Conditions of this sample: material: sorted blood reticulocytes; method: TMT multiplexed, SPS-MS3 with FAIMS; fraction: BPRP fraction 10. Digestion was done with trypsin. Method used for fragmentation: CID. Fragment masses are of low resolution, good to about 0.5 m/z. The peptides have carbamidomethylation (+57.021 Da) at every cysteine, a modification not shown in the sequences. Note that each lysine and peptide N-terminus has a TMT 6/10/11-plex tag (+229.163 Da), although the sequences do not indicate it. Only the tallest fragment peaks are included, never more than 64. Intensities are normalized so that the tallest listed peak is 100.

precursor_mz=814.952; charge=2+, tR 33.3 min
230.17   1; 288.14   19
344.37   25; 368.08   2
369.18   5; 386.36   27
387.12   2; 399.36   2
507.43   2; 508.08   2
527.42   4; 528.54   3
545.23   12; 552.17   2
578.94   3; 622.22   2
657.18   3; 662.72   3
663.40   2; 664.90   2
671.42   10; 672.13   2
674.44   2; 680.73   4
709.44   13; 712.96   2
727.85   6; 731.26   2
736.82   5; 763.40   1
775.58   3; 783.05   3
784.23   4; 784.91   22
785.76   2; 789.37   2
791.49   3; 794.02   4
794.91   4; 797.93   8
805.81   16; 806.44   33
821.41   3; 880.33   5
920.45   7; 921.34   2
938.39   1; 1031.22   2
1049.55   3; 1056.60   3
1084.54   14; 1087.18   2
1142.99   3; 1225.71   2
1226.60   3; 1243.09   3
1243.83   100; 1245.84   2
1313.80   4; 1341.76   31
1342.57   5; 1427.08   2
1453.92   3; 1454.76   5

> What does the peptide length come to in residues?
A total of 11 residues.

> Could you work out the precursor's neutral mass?
Take the m/z, subtract 1.00728, multiply what remains by 2, and you get 1627.889 Da.

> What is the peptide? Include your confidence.
RPPEVFEQEIR
Match probability: 99%

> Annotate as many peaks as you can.
y10: 1243.83
b9: 1341.76
b1: 386.36
y2: 288.14
prec-18^2: 805.81
b7: 1084.54
b4: 709.44
y4: 545.23
b9^2: 671.42
y7: 920.45
b9 iso1: 1342.57
b10: 1454.76
a7: 1056.60
y8: 1049.55
y10-17: 1226.60
y6: 821.41
b5-17: 791.49
y5: 674.44
y10^2: 622.22
y7 iso1: 921.34

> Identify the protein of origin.
(E3-independent) E2 ubiquitin-conjugating enzyme (UBE2O, Q9C0C9, Homo sapiens), residues 1118 to 1128; the same sequence is also encoded elsewhere (other genes: 1).

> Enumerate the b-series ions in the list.
b1, b4, b7, b9 and b10.

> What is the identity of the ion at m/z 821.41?
The peak at m/z 821.41 is the ion y6, which here means the last 6 residues (FEQEIR), charge 1+.